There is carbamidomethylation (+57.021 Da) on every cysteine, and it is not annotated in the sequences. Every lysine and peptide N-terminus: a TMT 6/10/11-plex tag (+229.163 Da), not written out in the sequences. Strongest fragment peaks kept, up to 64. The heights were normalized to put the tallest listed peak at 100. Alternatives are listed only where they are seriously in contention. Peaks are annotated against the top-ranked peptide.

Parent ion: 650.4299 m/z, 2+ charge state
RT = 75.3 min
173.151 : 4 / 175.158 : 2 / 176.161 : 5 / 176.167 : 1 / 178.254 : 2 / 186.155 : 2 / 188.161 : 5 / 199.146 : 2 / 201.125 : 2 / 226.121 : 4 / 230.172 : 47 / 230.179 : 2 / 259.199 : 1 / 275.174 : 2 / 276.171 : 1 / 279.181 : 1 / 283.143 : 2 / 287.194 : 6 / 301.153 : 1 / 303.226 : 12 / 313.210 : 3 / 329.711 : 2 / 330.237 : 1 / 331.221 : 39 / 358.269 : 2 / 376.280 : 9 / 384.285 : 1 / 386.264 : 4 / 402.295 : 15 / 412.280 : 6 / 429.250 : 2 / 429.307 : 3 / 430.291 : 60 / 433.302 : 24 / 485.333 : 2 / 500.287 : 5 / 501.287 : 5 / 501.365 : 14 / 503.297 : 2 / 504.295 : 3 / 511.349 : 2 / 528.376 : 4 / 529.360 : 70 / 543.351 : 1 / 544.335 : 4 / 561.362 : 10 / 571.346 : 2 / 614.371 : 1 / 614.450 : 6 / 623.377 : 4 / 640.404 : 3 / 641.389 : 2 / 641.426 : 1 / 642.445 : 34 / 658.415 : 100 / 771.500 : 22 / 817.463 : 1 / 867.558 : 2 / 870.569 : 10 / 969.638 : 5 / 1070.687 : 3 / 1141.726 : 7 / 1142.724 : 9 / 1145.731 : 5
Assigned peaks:
376.280	y1
433.302	y2
561.362	y3
658.415	y4
329.711	y4²⁺
771.500	y5
870.569	y6
969.638	y7
331.221	b1
430.291	b2
529.360	b3
642.445	b4
867.558	b6
358.269	y1-H2O
543.351	y3-H2O
544.335	y3-NH3
640.404	y4-H2O
641.389	y4-NH3
412.280	b2-H2O
511.349	b3-H2O
303.226	a1
402.295	a2
501.365	a3
614.450	a4
641.426	prec-H2O²⁺
199.146	internal VV
226.121	internal PQ
283.143	internal PQG
230.172	intact tag
Best hit: TVVLPQGK (prob. 0.99)
Modified residues: only the fixed ones; Elemental formula: C54[13C]8H108N12[15N]2O15; Calculated monoisotopic mass: 1298.8328 Da; Error: +9.6 ppm; Share of listed intensity explained: 83%; Cleavages seen: 7 of 7; Observed mass: 1298.845 Da

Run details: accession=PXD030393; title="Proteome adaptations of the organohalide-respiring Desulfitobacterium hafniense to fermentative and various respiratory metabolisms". Species: Desulfitobacterium hafniense DCB-2. Sample details: strain: DCB-2; material: cells; extract: OFF-Gel peptide fraction; fraction: 12. Proteins were subjected to digestion with trypsin. Fragment spectra were generated by HCD and measured on Orbitrap Fusion Lumos.